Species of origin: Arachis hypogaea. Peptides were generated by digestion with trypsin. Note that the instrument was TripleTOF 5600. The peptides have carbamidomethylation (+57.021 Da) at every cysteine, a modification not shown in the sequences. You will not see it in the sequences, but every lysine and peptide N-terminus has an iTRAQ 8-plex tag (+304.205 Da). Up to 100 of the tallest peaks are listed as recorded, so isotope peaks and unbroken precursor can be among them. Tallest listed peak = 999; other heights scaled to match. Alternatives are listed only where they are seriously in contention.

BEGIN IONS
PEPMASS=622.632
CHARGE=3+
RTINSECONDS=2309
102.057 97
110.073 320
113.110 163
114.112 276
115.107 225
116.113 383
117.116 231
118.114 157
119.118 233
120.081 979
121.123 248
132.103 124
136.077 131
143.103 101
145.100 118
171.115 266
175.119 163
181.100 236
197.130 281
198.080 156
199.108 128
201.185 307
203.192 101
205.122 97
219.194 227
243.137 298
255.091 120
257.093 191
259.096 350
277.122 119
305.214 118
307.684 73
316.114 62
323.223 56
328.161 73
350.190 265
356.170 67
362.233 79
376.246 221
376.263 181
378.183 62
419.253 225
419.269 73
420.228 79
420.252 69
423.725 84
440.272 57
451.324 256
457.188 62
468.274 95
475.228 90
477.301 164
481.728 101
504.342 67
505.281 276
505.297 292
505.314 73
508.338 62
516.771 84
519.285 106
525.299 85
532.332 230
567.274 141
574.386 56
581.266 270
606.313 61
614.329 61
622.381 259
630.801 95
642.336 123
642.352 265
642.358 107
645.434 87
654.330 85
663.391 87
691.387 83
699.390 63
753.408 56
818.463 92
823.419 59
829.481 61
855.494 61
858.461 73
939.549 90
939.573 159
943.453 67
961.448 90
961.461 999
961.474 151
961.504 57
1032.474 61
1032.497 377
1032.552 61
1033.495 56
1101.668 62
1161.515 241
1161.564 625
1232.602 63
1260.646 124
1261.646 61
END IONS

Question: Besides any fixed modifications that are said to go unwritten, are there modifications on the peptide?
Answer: Nope.

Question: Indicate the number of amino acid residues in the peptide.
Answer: Peptide length = 14 residues.

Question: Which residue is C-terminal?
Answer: Residue: leucine or isoleucine (L/I).

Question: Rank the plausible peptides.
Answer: AEHGFDAEVPTFEI, 0.99

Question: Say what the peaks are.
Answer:
110.073: H immonium
113.110: reporter
114.112: reporter
115.107: reporter
116.113: reporter
117.116: reporter
118.114: reporter
119.118: reporter
132.103: y1
243.137: y2-18
305.214: whole tag
316.114: internal DAE
350.190: b4(2+)
376.246: b1
423.725: b5(2+)
477.301: a2
505.297: b2
581.266: b8(2+)
606.313: y5
630.801: b9(2+)
642.352: b3
943.453: b6-18
961.474: b6
1032.497: b7
1033.495: b7 iso1
1161.564: b8